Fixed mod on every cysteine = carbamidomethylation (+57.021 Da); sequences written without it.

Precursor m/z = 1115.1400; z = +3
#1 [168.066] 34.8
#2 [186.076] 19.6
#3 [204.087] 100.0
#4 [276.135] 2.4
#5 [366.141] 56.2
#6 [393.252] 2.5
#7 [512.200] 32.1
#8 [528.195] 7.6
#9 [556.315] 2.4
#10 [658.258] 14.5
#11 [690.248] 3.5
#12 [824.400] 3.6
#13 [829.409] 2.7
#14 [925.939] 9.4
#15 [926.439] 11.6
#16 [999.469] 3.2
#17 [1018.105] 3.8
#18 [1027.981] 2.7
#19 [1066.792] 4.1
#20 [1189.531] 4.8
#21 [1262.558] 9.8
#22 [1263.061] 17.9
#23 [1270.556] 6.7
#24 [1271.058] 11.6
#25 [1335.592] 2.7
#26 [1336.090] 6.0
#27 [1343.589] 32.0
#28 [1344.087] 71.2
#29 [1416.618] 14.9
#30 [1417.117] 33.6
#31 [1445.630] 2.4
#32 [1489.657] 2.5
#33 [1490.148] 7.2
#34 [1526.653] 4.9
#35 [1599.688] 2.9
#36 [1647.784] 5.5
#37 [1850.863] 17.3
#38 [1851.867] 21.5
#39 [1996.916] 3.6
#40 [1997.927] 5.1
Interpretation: LAFQNMNGSEYFVK, glycosylated (about 1696 Da of glycan, composition uncertain)
Estimated probability: 0.90
Observed mass: 3342.398 Da
Peak annotations: 204.087 [HexNAc] | 366.141 [HexHexNAc] | 168.066 [HexNAc-2H2O] | 512.200 [HexHexNAcFuc] | 1851.867 [Y1 M+1] | 186.076 [HexNAc-H2O] | 1850.863 [Y1] | 926.439 [y8-NH3] | 1271.058 [Y5(2+) M+1] | 925.939 [Y1(2+)] | 528.195 [Hex2HexNAc] | 1270.556 [Y5(2+)] | 1647.784 [Y0] | 1997.927 [Y1+Fuc M+1] | 1189.531 [Y4(2+)] | 1996.916 [Y1+Fuc] | 824.400 [Y0(2+)] | 829.409 [y7] | 393.252 [y3] | 1445.630 [y12-H2O] | 276.135 [int. FQ] | 556.315 [y4]

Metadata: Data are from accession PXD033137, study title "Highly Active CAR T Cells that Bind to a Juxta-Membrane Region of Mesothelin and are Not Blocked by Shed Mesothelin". Source organism: Homo sapiens. Conditions of this sample: extract: anti-MSLN affinity-purified shed MSLN, trypsin digest; fraction: pooled fractions. Digestion was done with trypsin. Measured on Orbitrap Fusion.